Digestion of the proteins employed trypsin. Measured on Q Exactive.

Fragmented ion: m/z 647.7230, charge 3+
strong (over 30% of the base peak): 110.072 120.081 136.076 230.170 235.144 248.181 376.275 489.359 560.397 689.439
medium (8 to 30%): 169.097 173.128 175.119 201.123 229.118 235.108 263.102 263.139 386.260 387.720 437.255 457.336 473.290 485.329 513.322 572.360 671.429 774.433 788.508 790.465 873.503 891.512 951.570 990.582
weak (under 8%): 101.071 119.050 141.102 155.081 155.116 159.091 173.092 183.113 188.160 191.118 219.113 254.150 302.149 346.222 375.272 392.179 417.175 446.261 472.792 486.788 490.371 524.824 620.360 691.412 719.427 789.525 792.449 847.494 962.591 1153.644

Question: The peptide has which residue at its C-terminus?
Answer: K, lysine.

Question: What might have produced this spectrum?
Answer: {"VK[TMT6plex]DFATVYVEAIK[TMT6plex]": "firm"}

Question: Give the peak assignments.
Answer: 120.08 [imm(F)] | 136.08 [imm(Y)] | 155.08 [int AT-H2O] | 173.09 [int AT] | 173.13 [int TV-CO] | 183.11 [int TV-H2O] | 191.12 [int FA-CO] | 201.12 [int TV] | 219.11 [int FA] | 229.12 [int VE] | 230.17 [cleaved tag] | 235.11 [int DF-CO] | 235.14 [int VY-CO] | 263.10 [int DF] | 263.14 [int VY] | 376.28 [y(1)] | 392.18 [int YVE] | 437.26 [b(6)-H2O^2] | 446.26 [b(6)^2] | 457.34 [b(2)] | 473.29 [int K[TMT6plex]D] | 486.79 [b(7)-H2O^2] | 489.36 [y(2)] | 560.40 [y(3)] | 572.36 [b(3)] | 620.36 [int K[TMT6plex]DF] | 671.43 [y(4)-H2O] | 689.44 [y(4)] | 719.43 [b(4)] | 774.43 [b(12)-H2O^2] | 788.51 [y(5)] | 790.47 [b(5)] | 873.50 [b(6)-H2O] | 891.51 [b(6)] | 951.57 [y(6)] | 962.59 [a(7)] | 990.58 [b(7)] | 1153.64 [b(8)]

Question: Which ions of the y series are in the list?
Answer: y1, y2, y3, y4, y5 and y6.

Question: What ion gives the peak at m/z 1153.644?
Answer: It is b(8) at m/z 1153.644: the first 8 residues (VKDFATVY), charge 1+.

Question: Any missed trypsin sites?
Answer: 1: after K2.